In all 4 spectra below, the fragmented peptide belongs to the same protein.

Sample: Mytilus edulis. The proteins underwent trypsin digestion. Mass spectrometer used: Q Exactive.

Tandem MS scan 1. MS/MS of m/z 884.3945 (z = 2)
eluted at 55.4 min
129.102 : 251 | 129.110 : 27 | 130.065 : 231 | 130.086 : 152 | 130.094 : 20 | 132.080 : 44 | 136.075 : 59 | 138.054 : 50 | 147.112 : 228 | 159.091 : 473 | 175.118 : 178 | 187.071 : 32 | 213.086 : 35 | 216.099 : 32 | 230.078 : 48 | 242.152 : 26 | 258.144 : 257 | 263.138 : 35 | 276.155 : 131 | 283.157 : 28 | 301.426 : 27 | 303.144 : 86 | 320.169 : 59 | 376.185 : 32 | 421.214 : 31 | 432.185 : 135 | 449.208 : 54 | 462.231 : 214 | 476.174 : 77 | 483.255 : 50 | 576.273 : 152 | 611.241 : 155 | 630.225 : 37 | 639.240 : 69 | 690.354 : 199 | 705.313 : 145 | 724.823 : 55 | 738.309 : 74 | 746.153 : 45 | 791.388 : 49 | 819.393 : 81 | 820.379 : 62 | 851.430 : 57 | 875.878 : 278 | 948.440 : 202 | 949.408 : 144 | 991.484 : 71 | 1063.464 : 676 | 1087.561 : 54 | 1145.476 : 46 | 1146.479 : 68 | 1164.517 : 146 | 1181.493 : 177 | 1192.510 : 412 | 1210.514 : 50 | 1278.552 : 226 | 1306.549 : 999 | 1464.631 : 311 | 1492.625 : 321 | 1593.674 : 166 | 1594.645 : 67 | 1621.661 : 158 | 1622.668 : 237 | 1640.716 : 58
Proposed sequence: YREIQEEDENWEK (confidence 0.99)
Assignments:
129.102: y1-H2O
130.086: y1-NH3
136.075: imm(Y)
147.112: y1
159.091: imm(W)
258.144: y2-H2O
276.155: y2
303.144: b2-NH3
320.169: b2
421.214: a3
432.185: b3-NH3
449.208: b3
462.231: y3
576.273: y4
690.354: b5
705.313: y5
738.309: b11-NH3^2
819.393: b6
875.878: prec-NH3^2
948.440: b7
1063.464: b8
1164.517: a9
1192.510: b9
1278.552: a10
1306.549: b10
1464.631: a11
1492.625: b11
1593.674: a12
1621.661: b12
1622.668: b12 M+1

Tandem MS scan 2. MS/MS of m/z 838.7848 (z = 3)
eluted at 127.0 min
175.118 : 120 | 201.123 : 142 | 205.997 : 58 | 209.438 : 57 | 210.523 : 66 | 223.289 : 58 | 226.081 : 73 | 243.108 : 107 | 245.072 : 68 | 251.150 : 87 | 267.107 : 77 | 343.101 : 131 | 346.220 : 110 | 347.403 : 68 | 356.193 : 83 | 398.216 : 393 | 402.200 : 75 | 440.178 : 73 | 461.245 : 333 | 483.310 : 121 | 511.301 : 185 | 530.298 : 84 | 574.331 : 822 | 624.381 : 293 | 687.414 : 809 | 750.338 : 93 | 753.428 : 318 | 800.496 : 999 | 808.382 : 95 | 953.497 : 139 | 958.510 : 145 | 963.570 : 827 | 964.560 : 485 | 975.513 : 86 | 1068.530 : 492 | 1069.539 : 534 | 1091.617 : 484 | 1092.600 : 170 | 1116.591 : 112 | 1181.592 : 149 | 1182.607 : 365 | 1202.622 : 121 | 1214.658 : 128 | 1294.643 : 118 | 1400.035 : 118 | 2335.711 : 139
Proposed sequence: FIHLLEAEDLNQQYLILNTAR (confidence 0.99)
Assignments:
175.118: y1
243.108: NQ internal
251.150: IH internal
356.193: LNQ internal
398.216: b3
461.245: y4
511.301: b4
574.331: y5
624.381: b5
687.414: y6
753.428: b6
800.496: y7
953.497: b8
1068.530: b9
1069.539: b9 M+1
1091.617: y9

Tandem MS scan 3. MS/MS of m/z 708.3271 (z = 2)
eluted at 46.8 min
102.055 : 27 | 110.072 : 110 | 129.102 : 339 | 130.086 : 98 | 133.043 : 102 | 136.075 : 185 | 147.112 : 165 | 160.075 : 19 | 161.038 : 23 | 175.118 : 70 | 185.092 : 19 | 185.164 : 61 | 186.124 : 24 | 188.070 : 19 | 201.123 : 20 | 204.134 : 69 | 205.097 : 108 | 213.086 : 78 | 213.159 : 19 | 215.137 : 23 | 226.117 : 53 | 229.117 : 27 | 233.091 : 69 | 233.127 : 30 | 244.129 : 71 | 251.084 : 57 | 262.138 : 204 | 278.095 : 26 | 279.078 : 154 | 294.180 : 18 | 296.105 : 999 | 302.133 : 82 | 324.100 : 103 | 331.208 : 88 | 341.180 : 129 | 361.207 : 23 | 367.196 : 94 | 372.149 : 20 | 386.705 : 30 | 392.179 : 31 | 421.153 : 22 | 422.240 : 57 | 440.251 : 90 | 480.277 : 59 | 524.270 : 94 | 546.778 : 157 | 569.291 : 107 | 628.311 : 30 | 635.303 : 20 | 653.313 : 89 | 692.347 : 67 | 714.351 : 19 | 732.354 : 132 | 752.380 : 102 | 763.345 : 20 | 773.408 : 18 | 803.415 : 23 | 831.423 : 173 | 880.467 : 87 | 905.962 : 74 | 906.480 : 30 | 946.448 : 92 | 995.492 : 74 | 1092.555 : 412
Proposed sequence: C[+57.0215]YPDKVEYVDK (confidence 0.99)
Assignments:
102.055: imm(E)
129.102: y1-H2O
130.086: y1-NH3
133.043: a1
136.075: imm(Y)
147.112: y1
185.092: PD-CO internal
201.123: VE-CO internal
213.086: PD internal
229.117: VE internal
244.129: y2-H2O
262.138: y2
296.105: a2
324.100: b2
341.180: PDK internal
361.207: y3
392.179: VEY internal
421.153: b3
440.251: PDKV internal
524.270: y4
546.778: y9^2
569.291: PDKVE internal
628.311: y10^2
635.303: y5-H2O
653.313: y5
732.354: PDKVEY internal
752.380: y6
763.345: b6
880.467: y7
995.492: y8
1092.555: y9

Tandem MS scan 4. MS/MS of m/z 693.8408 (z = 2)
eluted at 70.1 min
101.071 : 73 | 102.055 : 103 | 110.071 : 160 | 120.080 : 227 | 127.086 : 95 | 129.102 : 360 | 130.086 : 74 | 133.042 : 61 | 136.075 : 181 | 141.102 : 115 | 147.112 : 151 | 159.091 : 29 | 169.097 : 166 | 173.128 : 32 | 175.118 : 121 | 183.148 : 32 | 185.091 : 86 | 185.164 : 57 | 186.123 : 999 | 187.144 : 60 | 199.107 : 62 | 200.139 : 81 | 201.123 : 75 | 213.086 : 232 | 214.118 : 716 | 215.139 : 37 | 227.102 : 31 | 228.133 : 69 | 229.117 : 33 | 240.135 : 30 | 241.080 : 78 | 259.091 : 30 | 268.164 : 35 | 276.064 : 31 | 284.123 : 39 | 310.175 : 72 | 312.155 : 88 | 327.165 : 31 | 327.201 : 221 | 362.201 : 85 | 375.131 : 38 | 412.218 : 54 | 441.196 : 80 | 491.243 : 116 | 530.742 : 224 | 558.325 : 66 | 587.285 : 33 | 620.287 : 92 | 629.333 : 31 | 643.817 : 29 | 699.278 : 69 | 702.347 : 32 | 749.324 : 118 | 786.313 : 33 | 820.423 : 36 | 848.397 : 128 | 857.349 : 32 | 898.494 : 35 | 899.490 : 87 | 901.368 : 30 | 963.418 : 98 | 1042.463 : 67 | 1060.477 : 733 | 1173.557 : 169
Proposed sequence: NVLPDVEEESAGK (confidence 0.99)
Assignments:
102.055: imm(E)
129.102: y1-H2O
130.086: y1-NH3
147.112: y1
185.091: PD-CO internal
186.123: a2
201.123: VE-CO internal
213.086: PD internal
214.118: b2
229.117: VE internal
241.080: EE-H2O internal
259.091: EE internal
310.175: b3-NH3
312.155: PDV internal
327.201: b3
362.201: y4
441.196: PDVE internal
491.243: y5
530.742: y10^2
587.285: y11^2
620.287: y6
699.278: PDVEEE internal
749.324: y7
848.397: y8
963.418: y9
1042.463: y10-H2O
1060.477: y10
1173.557: y11

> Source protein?
Vacuolar protein sorting-associated protein 35 (MEDL_10912, A0A8S3QNE7).

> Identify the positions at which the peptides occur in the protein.
NVLPDVEEESAGK (161-173), CYPDKVEYVDK (365-375), FIHLLEAEDLNQQYLILNTAR (498-518), YREIQEEDENWEK (547-559).

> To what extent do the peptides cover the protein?
A total of 58 of 799 residues (7%).